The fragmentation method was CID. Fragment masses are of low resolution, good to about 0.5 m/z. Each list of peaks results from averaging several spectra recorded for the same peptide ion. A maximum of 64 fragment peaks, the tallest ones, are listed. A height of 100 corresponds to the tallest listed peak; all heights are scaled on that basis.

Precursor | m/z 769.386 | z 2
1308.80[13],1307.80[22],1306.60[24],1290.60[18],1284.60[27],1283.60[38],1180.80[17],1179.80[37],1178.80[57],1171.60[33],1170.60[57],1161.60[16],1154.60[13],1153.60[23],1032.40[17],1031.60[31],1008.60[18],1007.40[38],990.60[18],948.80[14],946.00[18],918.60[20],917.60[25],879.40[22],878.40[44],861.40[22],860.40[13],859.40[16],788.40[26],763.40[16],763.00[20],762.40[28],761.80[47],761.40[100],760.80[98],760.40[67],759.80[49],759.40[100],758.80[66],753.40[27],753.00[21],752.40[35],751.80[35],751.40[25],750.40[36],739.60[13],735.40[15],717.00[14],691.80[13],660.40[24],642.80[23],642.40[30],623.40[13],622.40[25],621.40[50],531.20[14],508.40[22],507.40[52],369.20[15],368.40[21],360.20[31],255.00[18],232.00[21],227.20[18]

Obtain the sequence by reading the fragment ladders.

From precursor m/z 769.386 and charge 2+, the neutral mass comes to 1536.757 Da.

y series from the C-terminal end, starting value H2O + H+ (19.018):
y2 232.00: +212.98 = a mass that would fit G + R, or N + V
y3 360.20: +128.20 = K/Q
y4 507.40: +147.20 = F
y5 621.40: +114.00 = N
y6 750.40: +129.00 = E
y7 878.40: +128.00 = K/Q
y8 1007.40: +129.00 = E
y9 1170.60: +163.20 = Y
y10 1283.60: +113.00 = L/I
Delta mass, final y ion to intact peptide (MH+): 254.16 = a gap of unknown composition

From the N-terminus, the b series, with one proton (1.007) as its origin:
b ion 255.00: +253.99 = a gap of unknown composition
b ion 368.40: +113.40 = L/I
b ion 531.20: +162.80 = Y
b ion 660.40: +129.20 = E
b ion 788.40: +128.00 = K/Q
b ion 917.60: +129.20 = E
b ion 1031.60: +114.00 = N
b ion 1178.80: +147.20 = F
b ion 1306.60: +127.80 = K/Q
Difference between MH+ less water and the last b ion: 213.15 = a mass that would fit G + R, or N + V

Combined: <gap 253.99>LYE(K/Q)ENF(K/Q)<gap 212.98>. These steps give only the mass of each gap. L stands for leucine or isoleucine, which have the same mass.

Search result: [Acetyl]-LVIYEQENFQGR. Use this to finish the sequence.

253.99 = [Acetyl]-LV (calculated 254.163)
212.98 = GR (calculated 213.123)
The whole peptide comes to 1536.757 Da, against 1536.757 measured.

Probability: 99%
Assignments: a2 (227.20) | y2 (232.00) | b2 (255.00) | y3 (360.20) | b3 (368.40) | y4 (507.40) | y4 iso1 (508.40) | b4 (531.20) | y5 (621.40) | y5 iso1 (622.40) | y10²⁺ or b5-H2O (642.40) | b5 (660.40) | y11²⁺ (691.80) | y6 (750.40) | precursor-H2O²⁺ (760.80) | b6 (788.40) | y7-NH3 (861.40) | y7 (878.40) | y7 iso1 (879.40) | b7 (917.60) | y8 (1007.40) | y8 iso1 (1008.60) | b8 (1031.60) | b8 iso1 (1032.40) | y9-NH3 (1153.60) | y9-NH3 iso1 (1154.60) | b9-NH3 (1161.60) | y9 (1170.60) | y9 iso1 (1171.60) | b9 (1178.80) | b9 iso1 (1179.80) | y10 (1283.60) | y10 iso1 (1284.60) | b10 (1306.60)